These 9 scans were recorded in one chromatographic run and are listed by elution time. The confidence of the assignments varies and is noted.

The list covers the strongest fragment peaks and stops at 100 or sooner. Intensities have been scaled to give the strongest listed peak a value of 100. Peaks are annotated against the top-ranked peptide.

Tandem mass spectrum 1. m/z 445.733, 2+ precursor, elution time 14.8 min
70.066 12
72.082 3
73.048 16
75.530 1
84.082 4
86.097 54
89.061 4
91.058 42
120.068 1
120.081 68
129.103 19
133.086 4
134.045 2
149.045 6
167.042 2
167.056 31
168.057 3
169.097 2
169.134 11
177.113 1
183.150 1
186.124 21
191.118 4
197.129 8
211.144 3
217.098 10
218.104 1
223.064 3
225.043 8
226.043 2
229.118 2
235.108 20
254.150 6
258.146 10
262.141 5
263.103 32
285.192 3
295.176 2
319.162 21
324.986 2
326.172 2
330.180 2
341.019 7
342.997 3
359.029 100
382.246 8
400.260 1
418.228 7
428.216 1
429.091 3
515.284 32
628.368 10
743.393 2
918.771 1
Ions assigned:
ion	m/z
y1 +D	134.045
y2 +K	262.141
y3 +G	319.162
y4 +V	418.228
y5 +P	515.284
y5^2	258.146
y6 +L	628.368
y7 +D	743.393
b2 +FD	263.103
a2	235.108
PV-28 internal	169.134
LP-28 internal	183.150
GK internal	186.124
PV internal	197.129
LP internal	211.144
DL internal	229.118
PVG internal	254.150
VGK internal	285.192
DLP internal	326.172
PVGK internal	382.246
imm(P)	70.066
imm(V)	72.082
imm(K-17)	84.082
imm(L/I)	86.097
imm(F)	120.081
Candidates:
- FDLPVGKD (confident, 99%)
Modified residues: none; Share of listed intensity explained: 55%; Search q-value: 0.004; Specificity: one end was not made by the enzyme

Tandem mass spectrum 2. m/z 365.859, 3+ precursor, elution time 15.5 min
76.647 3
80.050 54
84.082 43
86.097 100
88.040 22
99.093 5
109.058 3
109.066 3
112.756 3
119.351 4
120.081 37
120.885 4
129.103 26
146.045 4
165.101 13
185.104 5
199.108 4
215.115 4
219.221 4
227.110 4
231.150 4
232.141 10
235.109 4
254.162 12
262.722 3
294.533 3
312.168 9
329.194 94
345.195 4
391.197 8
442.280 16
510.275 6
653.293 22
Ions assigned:
ion	m/z
y2 +RG	232.141
y3 +P	329.194
y3^2	165.101
y4 +L	442.280
b3 +KFD	391.197
b5 +FD	653.293
b8^2 +LPR	510.275
y2-17	215.115
y3-17	312.168
PR internal	254.162
imm(K-17)	84.082
imm(L/I)	86.097
imm(D)	88.040
imm(F)	120.081
Candidates:
- KFDFDLPRG at M+1 (probable, 85%)
Modified residues: none; Share of listed intensity explained: 73%

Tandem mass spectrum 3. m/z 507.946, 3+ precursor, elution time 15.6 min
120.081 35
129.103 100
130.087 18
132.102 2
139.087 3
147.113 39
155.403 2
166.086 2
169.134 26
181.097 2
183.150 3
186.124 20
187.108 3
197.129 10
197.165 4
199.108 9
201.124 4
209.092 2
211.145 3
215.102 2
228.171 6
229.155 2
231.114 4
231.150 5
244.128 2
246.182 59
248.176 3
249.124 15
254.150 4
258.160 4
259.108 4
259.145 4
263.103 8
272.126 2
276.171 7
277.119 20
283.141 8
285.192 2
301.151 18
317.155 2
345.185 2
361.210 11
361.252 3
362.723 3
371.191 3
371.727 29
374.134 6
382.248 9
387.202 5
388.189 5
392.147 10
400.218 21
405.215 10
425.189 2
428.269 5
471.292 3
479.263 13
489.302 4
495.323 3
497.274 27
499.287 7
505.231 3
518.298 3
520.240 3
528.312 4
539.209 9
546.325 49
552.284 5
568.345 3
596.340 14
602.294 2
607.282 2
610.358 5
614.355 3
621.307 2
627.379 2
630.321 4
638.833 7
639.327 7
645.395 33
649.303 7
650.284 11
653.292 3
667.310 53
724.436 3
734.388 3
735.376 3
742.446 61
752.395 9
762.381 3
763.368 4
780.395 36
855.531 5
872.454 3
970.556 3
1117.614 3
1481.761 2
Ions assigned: none made
Candidates: unknown

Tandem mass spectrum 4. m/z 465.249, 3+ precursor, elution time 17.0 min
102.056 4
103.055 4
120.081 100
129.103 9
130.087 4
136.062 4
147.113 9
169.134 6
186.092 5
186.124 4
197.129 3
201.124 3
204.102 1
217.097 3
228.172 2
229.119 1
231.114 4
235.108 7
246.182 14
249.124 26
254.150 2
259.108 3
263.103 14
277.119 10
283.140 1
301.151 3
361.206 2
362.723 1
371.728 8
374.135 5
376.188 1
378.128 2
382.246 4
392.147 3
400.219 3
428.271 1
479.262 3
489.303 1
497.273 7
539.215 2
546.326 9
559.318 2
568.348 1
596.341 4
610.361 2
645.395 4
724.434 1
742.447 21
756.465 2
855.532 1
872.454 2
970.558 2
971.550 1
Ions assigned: none made
Candidates: unknown

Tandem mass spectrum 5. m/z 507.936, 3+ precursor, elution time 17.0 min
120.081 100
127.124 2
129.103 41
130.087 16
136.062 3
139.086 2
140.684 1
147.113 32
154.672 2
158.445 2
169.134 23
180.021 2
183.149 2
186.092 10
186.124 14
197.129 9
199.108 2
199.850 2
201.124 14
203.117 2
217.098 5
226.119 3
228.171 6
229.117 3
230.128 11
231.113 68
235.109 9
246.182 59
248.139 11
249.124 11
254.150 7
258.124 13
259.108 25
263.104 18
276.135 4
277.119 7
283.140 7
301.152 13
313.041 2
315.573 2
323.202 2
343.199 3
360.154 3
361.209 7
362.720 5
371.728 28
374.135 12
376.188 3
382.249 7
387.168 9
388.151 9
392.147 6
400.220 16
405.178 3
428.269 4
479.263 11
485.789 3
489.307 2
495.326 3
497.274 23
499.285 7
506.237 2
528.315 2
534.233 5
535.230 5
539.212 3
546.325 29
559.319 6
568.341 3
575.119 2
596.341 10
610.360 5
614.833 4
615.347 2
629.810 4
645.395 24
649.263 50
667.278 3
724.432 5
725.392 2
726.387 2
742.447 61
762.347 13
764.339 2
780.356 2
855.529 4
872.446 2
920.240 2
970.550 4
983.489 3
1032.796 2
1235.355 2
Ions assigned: none made
Candidates: no reliable match

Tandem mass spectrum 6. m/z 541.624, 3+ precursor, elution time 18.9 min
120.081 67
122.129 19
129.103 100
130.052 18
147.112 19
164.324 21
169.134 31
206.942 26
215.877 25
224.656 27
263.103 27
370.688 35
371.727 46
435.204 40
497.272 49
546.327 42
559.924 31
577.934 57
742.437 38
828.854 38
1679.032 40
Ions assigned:
ion	m/z
y1 +K	147.112
y5	546.327
y7 +PV	742.437
y7^2	371.727
y1-18	129.103
PVGKD internal	497.272
imm(F)	120.081
Candidates:
- KFDFDNLPVGKDVK at M+1 (possible, 60%)

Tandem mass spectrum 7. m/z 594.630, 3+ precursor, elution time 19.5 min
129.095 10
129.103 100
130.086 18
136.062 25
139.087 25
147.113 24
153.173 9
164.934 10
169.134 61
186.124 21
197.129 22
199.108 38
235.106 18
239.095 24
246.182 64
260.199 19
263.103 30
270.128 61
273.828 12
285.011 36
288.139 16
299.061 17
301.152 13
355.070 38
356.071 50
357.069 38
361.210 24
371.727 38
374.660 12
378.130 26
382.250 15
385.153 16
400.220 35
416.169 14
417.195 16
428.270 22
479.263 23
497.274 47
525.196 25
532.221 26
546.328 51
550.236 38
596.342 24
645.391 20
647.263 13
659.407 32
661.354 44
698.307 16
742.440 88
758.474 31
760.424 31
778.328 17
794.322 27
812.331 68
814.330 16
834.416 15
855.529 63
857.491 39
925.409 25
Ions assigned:
ion	m/z
y1 +K	147.113
y2 +V	246.182
y3 +D	361.210
y5 +GK	546.328
y6 +V	645.391
y7 +P	742.440
y7^2	371.727
y8 +L	855.529
y8^2	428.270
b2 +FD	263.103
b4 +FD	525.196
y1-18	129.103
y1-17	130.086
a2	235.106
GKD internal	301.152
DFD internal	378.130
VGKD internal	400.220
PVGKD internal	497.274
PVGKDV internal	596.342
Candidates:
- FDFDHFDLPVGKDVK at M+3 (confident, 99%)
Modified residues: none; Share of listed intensity explained: 41%

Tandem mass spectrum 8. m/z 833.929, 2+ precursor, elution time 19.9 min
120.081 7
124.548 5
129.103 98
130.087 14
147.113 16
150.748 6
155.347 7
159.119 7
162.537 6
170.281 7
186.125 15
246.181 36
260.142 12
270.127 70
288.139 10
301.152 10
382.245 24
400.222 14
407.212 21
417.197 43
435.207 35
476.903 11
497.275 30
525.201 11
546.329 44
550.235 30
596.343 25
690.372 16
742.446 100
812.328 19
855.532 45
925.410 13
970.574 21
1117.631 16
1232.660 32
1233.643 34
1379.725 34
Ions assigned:
ion	m/z
y1 +K	147.113
y2 +V	246.181
y5 +GKD	546.329
y7 +PV	742.446
y8 +L	855.532
y9 +D	970.574
y10 +F	1117.631
y11 +D	1232.660
y12 +F	1379.725
y12^2	690.372
b2 +(fo)-MK	288.139
b3 +F	435.207
b4 +D	550.235
b6 +FD	812.328
b7 +L	925.410
y1-18	129.103
y1-17	130.087
b2-18	270.127
b3-18	417.197
a2	260.142
a3	407.212
GK internal	186.125
GKD internal	301.152
PVGK internal	382.245
VGKD internal	400.222
PVGKD internal	497.275
FDFD internal	525.201
PVGKDV internal	596.343
imm(F)	120.081
Candidates:
- (fo)-MKFDFDLPVGKDVK (probable, 90%)
Modified residues: formylation on the N-terminus; Share of listed intensity explained: 91%; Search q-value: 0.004

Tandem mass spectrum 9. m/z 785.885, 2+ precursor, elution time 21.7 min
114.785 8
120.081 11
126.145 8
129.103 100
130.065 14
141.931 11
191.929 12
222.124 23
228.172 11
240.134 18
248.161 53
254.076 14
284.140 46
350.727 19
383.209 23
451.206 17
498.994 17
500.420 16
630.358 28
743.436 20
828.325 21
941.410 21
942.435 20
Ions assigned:
ion	m/z
y2 +KT	248.161
y5 +PWV	630.358
y6 +L	743.436
b3 +(fo)-M(ox)KF	451.206
b6 +DFD	828.325
b7 +L	941.410
b2-64	240.134
PWV internal	383.209
imm(F)	120.081
Candidates:
- (fo)-M(ox)KFDFDLPWVKT (possible, 40%)

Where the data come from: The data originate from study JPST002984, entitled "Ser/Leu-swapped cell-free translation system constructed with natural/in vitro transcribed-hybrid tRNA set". The proteins underwent trypsin digestion. Setup: Q Exactive, HCD.